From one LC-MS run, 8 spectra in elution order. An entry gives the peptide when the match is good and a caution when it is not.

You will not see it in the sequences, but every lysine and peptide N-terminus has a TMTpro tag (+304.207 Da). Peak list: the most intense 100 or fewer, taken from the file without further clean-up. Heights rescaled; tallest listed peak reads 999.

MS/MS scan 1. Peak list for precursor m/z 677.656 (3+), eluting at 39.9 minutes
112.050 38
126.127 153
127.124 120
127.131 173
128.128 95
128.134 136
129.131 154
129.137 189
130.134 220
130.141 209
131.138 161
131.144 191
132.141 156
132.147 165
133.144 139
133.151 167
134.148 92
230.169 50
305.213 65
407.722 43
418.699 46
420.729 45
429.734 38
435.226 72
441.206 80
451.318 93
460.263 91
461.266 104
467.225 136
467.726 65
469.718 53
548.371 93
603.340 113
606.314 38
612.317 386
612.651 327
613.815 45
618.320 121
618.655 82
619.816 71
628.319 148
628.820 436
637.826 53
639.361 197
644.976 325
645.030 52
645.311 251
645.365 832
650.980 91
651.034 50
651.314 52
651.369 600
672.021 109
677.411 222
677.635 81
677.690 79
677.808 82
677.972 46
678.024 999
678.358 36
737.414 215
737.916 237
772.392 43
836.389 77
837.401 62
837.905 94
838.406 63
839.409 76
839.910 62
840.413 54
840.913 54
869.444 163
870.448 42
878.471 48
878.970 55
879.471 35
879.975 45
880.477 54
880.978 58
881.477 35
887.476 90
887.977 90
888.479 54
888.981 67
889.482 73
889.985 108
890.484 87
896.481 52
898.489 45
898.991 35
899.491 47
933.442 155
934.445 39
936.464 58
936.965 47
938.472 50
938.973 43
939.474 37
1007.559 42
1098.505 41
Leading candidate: NTT(ph)PTGAAPPAGM(ox)TSTR
Match confidence: tentative
Other contenders: NT(ph)TPTGAAPPAGM(ox)TSTR (speculative); NTTPT(ph)GAAPPAGM(ox)TSTR (speculative)
Measured neutral mass: 2029.946 Da
Identified fragments (top candidate): 836.389: y8+, 418.699: y8++, 933.442: y9+, 467.225: y9++, 1098.505: b8+, 772.392: y8-CH4SO+, 869.444: y9-CH4SO+, 435.226: y9-CH4SO++, 603.340: b3-H3PO4+, 305.213: cleaved tag, 126.127: tag reporter, 127.124: tag reporter, 127.131: tag reporter, 128.128: tag reporter, 128.134: tag reporter, 129.131: tag reporter, 129.137: tag reporter, 130.134: tag reporter, 130.141: tag reporter, 131.138: tag reporter, 131.144: tag reporter, 132.141: tag reporter, 132.147: tag reporter, 133.144: tag reporter, 133.151: tag reporter, 134.148: tag reporter, 467.726: y9++ 13C, 870.448: y9-CH4SO+ 13C, 934.445: y9+ 13C

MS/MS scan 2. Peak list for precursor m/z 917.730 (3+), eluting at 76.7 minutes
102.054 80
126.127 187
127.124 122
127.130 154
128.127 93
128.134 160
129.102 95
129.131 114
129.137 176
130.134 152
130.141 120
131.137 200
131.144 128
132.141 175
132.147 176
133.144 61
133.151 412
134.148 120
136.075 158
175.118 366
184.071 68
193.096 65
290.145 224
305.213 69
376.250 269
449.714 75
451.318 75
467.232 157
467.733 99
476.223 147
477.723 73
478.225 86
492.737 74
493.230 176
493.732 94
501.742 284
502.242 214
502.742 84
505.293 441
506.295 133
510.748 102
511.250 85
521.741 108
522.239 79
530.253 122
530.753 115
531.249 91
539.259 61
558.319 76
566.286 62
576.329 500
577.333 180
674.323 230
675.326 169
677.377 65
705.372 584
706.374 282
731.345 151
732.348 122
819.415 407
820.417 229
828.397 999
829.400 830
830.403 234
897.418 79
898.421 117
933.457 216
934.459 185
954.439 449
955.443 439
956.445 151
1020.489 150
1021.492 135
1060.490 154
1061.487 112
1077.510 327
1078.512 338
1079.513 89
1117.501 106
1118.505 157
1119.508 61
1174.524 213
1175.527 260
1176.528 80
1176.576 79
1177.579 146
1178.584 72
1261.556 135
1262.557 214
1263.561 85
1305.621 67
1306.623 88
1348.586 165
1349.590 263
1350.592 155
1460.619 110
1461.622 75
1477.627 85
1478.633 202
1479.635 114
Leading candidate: AEAENNSGVESSGYGS(ph)PGPTWDR
Match confidence: firm
Other contenders: nothing close
Matched intensity: 79%
Measured neutral mass: 2750.168 Da
Identified fragments: 175.118: y1+, 290.145: y2+, 476.223: y3+, 674.323: y5+, 731.345: y6+, 828.397: y7+, 376.250: b1+, 505.293: b2+, 576.329: b3+, 705.372: b4+, 819.415: b5+, 933.457: b6+, 1020.489: b7+, 1077.510: b8+, 1176.576: b9+, 1305.621: b10+, 897.418: y8-H3PO4+, 954.439: y9-H3PO4+, 477.723: y9-H3PO4++, 1117.501: y10-H3PO4+, 1174.524: y11-H3PO4+, 1261.556: y12-H3PO4+, 1348.586: y13-H3PO4+, 1477.627: y14-H3PO4+, 558.319: b3-H2O+, 1060.490: b8-NH3+, 677.377: a4+, 539.259: int PGPTW, 102.054: E immonium, 136.075: Y immonium, 305.213: cleaved tag, 126.127: tag reporter, 127.124: tag reporter, 127.130: tag reporter, 128.127: tag reporter, 128.134: tag reporter, 129.131: tag reporter, 129.137: tag reporter, 130.134: tag reporter, 130.141: tag reporter, 131.137: tag reporter, 131.144: tag reporter, 132.141: tag reporter, 132.147: tag reporter, 133.144: tag reporter, 133.151: tag reporter, 134.148: tag reporter, 478.225: y9-H3PO4++ 13C, 506.295: b2+ 13C, 577.333: b3+ 13C, 675.326: y5+ 13C, 706.374: b4+ 13C, 732.348: y6+ 13C, 820.417: b5+ 13C, 829.400: y7+ 13C, 830.403: y7+ 13C2, 934.459: b6+ 13C, 955.443: y9-H3PO4+ 13C, 956.445: y9-H3PO4+ 13C2, 1021.492: b7+ 13C, 1061.487: b8-NH3+ 13C, 1078.512: b8+ 13C, 1079.513: b8+ 13C2, 1175.527: y11-H3PO4+ 13C, 1176.528: y11-H3PO4+ 13C2, 1306.623: b10+ 13C, 1349.590: y13-H3PO4+ 13C, 1350.592: y13-H3PO4+ 13C2

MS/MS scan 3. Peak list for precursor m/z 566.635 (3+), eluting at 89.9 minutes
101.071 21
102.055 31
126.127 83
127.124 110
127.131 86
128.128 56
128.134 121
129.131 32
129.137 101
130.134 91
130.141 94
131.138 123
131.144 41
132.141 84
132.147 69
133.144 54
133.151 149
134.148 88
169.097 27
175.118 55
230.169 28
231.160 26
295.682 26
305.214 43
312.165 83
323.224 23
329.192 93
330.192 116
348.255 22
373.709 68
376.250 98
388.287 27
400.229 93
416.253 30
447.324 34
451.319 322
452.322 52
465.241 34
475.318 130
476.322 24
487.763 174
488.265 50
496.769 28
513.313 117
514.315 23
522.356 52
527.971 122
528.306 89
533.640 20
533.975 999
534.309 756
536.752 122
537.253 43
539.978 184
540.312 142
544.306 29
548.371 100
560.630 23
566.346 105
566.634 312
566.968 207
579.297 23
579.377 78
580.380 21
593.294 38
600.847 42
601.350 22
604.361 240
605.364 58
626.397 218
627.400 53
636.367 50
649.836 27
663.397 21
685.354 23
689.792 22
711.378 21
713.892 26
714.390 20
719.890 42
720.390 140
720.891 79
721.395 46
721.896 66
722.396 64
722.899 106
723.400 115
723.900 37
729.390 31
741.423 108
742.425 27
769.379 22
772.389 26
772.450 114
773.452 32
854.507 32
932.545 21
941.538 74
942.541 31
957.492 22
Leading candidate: RES(ph)SLDILAPGR
Match confidence: firm
Other contenders: nothing close
Matched intensity: 64%
Measured neutral mass: 1696.883 Da
Identified fragments: 175.118: y1+, 329.192: y3+, 400.229: y4+, 513.313: y5+, 626.397: y6+, 741.423: y7+, 854.507: y8+, 941.538: y9+, 231.160: b1++, 295.682: b2++, 536.752: b6++, 593.294: b7++, 649.836: b8++, 685.354: b9++, 312.165: y3-NH3+, 330.192: b3-H3PO4++, 373.709: b4-H3PO4++, 487.763: b6-H3PO4++, 544.306: b7-H3PO4++, 600.847: b8-H3PO4++, 636.367: b9-H3PO4++, 533.975: prec-H3PO4+++, 560.630: prec-H2O+++, 566.634: prec+++, 169.097: int AP, 102.055: E immonium, 305.214: cleaved tag, 126.127: tag reporter, 127.124: tag reporter, 127.131: tag reporter, 128.128: tag reporter, 128.134: tag reporter, 129.131: tag reporter, 129.137: tag reporter, 130.134: tag reporter, 130.141: tag reporter, 131.138: tag reporter, 131.144: tag reporter, 132.141: tag reporter, 132.147: tag reporter, 133.144: tag reporter, 133.151: tag reporter, 134.148: tag reporter, 488.265: b6-H3PO4++ 13C, 514.315: y5+ 13C, 534.309: prec-H3PO4+++ 13C, 537.253: b6++ 13C, 566.968: prec+++ 13C, 601.350: b8-H3PO4++ 13C, 627.400: y6+ 13C, 742.425: y7+ 13C, 942.541: y9+ 13C

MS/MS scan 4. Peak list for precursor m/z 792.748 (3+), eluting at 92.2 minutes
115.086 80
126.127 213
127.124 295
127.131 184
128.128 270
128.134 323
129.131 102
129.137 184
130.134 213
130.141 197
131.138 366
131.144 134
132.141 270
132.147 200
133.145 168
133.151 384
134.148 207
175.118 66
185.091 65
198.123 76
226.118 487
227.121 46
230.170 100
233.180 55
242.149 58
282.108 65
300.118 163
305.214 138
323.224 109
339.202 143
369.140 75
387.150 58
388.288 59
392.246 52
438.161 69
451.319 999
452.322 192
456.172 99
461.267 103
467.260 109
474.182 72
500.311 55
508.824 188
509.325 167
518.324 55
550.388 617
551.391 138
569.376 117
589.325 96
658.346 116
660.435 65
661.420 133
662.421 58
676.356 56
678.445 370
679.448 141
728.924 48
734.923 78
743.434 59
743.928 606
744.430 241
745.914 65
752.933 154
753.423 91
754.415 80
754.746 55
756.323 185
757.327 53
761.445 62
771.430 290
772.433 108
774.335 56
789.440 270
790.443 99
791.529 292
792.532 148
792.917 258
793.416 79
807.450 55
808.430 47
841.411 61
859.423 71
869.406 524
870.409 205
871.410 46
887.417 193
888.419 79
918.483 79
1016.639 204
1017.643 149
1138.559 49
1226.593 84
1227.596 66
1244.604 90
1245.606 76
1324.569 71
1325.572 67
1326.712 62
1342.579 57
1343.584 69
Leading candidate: SS(ph)QSLPSDSSPQLQVK
Match confidence: good
Other contenders: nothing close
Matched intensity: 71%
Measured neutral mass: 2375.222 Da
Identified fragments: 451.319: y1+, 550.388: y2+, 678.445: y3+, 1016.639: y6+, 508.824: y6++, 392.246: b1+, 774.335: b4+, 887.417: b5+, 660.435: y3-H2O+, 661.420: y3-NH3+, 500.311: y6-NH3++, 461.267: b2-H3PO4+, 589.325: b3-H3PO4+, 676.356: b4-H3PO4+, 756.323: b4-H2O+, 789.440: b5-H3PO4+, 869.406: b5-H2O+, 1342.579: b10-H2O+, 859.423: a5+, 185.091: int PS, 198.123: int PQ-CO, 226.118: int PQ, 242.149: int QL, 282.108: int PSD-H2O, 300.118: int PSD, 339.202: int PQL, 387.150: int PSDS, 467.260: int PQLQ, 474.182: int PSDSS, 305.214: cleaved tag, 126.127: tag reporter, 127.124: tag reporter, 127.131: tag reporter, 128.128: tag reporter, 128.134: tag reporter, 129.131: tag reporter, 129.137: tag reporter, 130.134: tag reporter, 130.141: tag reporter, 131.138: tag reporter, 131.144: tag reporter, 132.141: tag reporter, 132.147: tag reporter, 133.145: tag reporter, 133.151: tag reporter, 134.148: tag reporter, 227.121: int PQ 13C, 452.322: y1+ 13C, 509.325: y6++ 13C, 551.391: y2+ 13C, 662.421: y3-NH3+ 13C, 679.448: y3+ 13C, 757.327: b4-H2O+ 13C, 790.443: b5-H3PO4+ 13C, 870.409: b5-H2O+ 13C, 871.410: b5-H2O+ 13C2, 888.419: b5+ 13C, 1017.643: y6+ 13C, 1343.584: b10-H2O+ 13C

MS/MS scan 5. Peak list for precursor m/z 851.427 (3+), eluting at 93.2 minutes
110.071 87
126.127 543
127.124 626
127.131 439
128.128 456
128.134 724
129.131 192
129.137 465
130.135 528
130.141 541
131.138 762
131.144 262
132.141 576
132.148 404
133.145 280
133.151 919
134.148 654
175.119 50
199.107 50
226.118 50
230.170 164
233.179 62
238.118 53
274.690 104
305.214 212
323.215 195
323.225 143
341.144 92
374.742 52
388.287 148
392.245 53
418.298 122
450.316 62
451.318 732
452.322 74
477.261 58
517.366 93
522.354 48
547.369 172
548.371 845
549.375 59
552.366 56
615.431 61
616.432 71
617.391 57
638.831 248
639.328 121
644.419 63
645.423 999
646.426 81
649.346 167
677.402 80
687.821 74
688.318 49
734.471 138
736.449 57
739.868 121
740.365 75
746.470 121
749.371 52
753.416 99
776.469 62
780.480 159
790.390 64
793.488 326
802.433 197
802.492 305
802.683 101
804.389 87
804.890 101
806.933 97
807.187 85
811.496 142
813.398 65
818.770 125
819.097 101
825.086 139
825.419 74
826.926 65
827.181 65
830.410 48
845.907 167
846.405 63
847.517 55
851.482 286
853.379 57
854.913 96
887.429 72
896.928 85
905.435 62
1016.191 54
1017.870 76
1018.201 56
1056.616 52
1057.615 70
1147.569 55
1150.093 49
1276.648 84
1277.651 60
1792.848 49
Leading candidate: unknown
Measured neutral mass: 2551.259 Da

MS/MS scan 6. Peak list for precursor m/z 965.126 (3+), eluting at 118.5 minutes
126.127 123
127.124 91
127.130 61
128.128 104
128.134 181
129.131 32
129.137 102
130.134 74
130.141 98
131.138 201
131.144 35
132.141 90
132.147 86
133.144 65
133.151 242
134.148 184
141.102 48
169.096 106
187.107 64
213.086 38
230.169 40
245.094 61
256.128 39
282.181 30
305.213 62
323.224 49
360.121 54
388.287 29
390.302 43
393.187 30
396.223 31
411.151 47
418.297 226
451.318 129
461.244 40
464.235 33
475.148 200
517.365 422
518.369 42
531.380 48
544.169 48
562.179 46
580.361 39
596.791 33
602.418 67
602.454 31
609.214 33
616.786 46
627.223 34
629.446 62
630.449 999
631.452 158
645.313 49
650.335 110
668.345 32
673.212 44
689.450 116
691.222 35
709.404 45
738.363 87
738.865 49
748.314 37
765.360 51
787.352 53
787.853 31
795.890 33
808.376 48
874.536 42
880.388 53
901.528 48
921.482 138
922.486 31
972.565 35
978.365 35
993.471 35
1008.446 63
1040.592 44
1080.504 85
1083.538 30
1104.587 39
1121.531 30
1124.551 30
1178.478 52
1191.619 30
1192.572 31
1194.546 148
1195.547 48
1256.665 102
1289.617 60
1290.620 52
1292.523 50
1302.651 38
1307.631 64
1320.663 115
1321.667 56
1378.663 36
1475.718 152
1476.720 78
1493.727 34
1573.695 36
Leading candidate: LVLPM(ox)DDSEPALNSLDDTRHS(ph)PA
Match confidence: good
Other contenders: nothing close
Matched intensity: 77%
Measured neutral mass: 2892.356 Da
Identified fragments: 187.107: y2+, 748.314: y6+, 978.365: y8+, 1178.478: y10+, 1292.523: y11+, 1573.695: y14+, 787.352: y14++, 418.297: b1+, 517.365: b2+, 630.449: b3+, 874.536: b5+, 1104.587: b7+, 1191.619: b8+, 1320.663: b9+, 169.096: y2-H2O+, 256.128: y3-H3PO4+, 393.187: y4-H3PO4+, 650.335: y6-H3PO4+, 765.360: y7-H3PO4+, 880.388: y8-H3PO4+, 993.471: y9-H3PO4+, 1080.504: y10-H3PO4+, 1194.546: y11-H3PO4+, 1307.631: y12-H3PO4+, 1378.663: y13-H3PO4+, 1475.718: y14-H3PO4+, 738.363: y14-H3PO4++, 1040.592: b7-CH4SO+, 1256.665: b9-CH4SO+, 1302.651: b9-H2O+, 390.302: a1+, 602.454: a3+, 245.094: int PM(ox), 282.181: int PAL, 360.121: int PM(ox)D, 396.223: int PALN, 475.148: int PM(ox)DD, 562.179: int PM(ox)DDS, 691.222: int PM(ox)DDSE, 305.213: cleaved tag, 126.127: tag reporter, 127.124: tag reporter, 127.130: tag reporter, 128.128: tag reporter, 128.134: tag reporter, 129.131: tag reporter, 129.137: tag reporter, 130.134: tag reporter, 130.141: tag reporter, 131.138: tag reporter, 131.144: tag reporter, 132.141: tag reporter, 132.147: tag reporter, 133.144: tag reporter, 133.151: tag reporter, 134.148: tag reporter, 518.369: b2+ 13C, 631.452: b3+ 13C, 738.865: y14-H3PO4++ 13C, 787.853: y14++ 13C, 1195.547: y11-H3PO4+ 13C, 1321.667: b9+ 13C, 1476.720: y14-H3PO4+ 13C

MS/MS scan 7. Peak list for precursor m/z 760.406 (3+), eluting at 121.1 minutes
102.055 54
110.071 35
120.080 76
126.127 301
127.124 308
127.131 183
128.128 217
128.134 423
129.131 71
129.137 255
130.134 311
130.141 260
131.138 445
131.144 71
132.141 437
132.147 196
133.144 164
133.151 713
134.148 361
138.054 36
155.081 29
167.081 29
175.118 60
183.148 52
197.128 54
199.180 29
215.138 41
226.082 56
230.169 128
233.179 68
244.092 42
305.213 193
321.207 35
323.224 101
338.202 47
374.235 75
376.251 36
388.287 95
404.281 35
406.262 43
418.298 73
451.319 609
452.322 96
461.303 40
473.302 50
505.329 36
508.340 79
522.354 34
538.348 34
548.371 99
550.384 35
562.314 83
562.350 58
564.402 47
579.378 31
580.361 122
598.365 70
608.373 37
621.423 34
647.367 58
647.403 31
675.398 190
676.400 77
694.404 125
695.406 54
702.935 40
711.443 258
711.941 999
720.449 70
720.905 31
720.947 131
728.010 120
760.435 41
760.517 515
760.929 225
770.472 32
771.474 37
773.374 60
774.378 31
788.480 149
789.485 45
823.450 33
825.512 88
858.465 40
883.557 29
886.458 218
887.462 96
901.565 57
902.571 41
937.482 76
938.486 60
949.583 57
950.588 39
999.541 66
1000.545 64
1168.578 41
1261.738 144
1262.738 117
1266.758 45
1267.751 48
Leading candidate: TSS(ph)LLILTENENEK
Match confidence: tentative
Other contenders: TS(ph)SLLILTENENEK (tentative)
Measured neutral mass: 2278.196 Da
Identified fragments (top candidate): 451.319: y1+, 580.361: y2+, 694.404: y3+, 823.450: y4+, 937.482: y5+, 406.262: b1+, 773.374: b4+, 886.458: b5+, 999.541: b6+, 562.350: y2-H2O+, 562.314: b3-H3PO4+, 675.398: b4-H3PO4+, 788.480: b5-H3PO4+, 901.565: b6-H3PO4+, 858.465: a5+, 102.055: E immonium, 305.213: cleaved tag, 126.127: tag reporter, 127.124: tag reporter, 127.131: tag reporter, 128.128: tag reporter, 128.134: tag reporter, 129.131: tag reporter, 129.137: tag reporter, 130.134: tag reporter, 130.141: tag reporter, 131.138: tag reporter, 131.144: tag reporter, 132.141: tag reporter, 132.147: tag reporter, 133.144: tag reporter, 133.151: tag reporter, 134.148: tag reporter, 452.322: y1+ 13C, 676.400: b4-H3PO4+ 13C, 695.406: y3+ 13C, 774.378: b4+ 13C, 789.485: b5-H3PO4+ 13C, 887.462: b5+ 13C, 902.571: b6-H3PO4+ 13C, 938.486: y5+ 13C, 1000.545: b6+ 13C

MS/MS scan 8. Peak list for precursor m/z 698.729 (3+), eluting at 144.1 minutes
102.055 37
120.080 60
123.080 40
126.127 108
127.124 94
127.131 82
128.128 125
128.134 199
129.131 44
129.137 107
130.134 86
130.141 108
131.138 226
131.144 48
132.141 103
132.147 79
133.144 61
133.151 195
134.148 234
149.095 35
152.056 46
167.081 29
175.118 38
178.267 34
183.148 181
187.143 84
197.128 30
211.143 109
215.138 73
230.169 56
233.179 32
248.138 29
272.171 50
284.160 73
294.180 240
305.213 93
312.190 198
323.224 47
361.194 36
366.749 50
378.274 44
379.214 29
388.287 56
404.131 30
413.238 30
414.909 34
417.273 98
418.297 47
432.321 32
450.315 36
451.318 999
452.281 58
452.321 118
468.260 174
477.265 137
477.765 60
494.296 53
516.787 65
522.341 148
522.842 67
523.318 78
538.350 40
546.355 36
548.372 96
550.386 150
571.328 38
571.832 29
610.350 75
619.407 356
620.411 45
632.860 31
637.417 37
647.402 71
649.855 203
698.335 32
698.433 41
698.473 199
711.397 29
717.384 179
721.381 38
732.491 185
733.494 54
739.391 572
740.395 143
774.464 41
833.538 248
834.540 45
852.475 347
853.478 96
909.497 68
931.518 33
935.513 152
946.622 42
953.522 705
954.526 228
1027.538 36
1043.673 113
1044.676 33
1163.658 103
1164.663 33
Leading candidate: FASEITPITIS(ph)VK
Match confidence: firm
Other contenders: nothing close
Matched intensity: 79%
Measured neutral mass: 2093.165 Da
Identified fragments: 451.318: y1+, 550.386: y2+, 717.384: y3+, 931.518: y5+, 571.328: y7++, 452.281: b1+, 523.318: b2+, 610.350: b3+, 739.391: b4+, 852.475: b5+, 953.522: b6+, 1163.658: b8+, 619.407: y3-H3PO4+, 732.491: y4-H3PO4+, 366.749: y4-H3PO4++, 833.538: y5-H3PO4+, 417.273: y5-H3PO4++, 946.622: y6-H3PO4+, 1043.673: y7-H3PO4+, 522.341: y7-H3PO4++, 721.381: b4-H2O+, 935.513: b6-H2O+, 711.397: a4+, 183.148: int PI-CO, 187.143: int IT-CO, 197.128: int IT-H2O, 211.143: int PI, 215.138: int IT, 294.180: int ITP-H2O, 312.190: int ITP, 413.238: int TPIT, 102.055: E immonium, 120.080: F immonium, 305.213: cleaved tag, 126.127: tag reporter, 127.124: tag reporter, 127.131: tag reporter, 128.128: tag reporter, 128.134: tag reporter, 129.131: tag reporter, 129.137: tag reporter, 130.134: tag reporter, 130.141: tag reporter, 131.138: tag reporter, 131.144: tag reporter, 132.141: tag reporter, 132.147: tag reporter, 133.144: tag reporter, 133.151: tag reporter, 134.148: tag reporter, 452.321: y1+ 13C, 522.842: y7-H3PO4++ 13C, 571.832: y7++ 13C, 620.411: y3-H3PO4+ 13C, 733.494: y4-H3PO4+ 13C, 740.395: b4+ 13C, 834.540: y5-H3PO4+ 13C, 853.478: b5+ 13C, 954.526: b6+ 13C, 1044.676: y7-H3PO4+ 13C, 1164.663: b8+ 13C

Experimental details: Experimental condition: fraction: 1. The proteins underwent trypsin digestion. The method of fragmentation was HCD.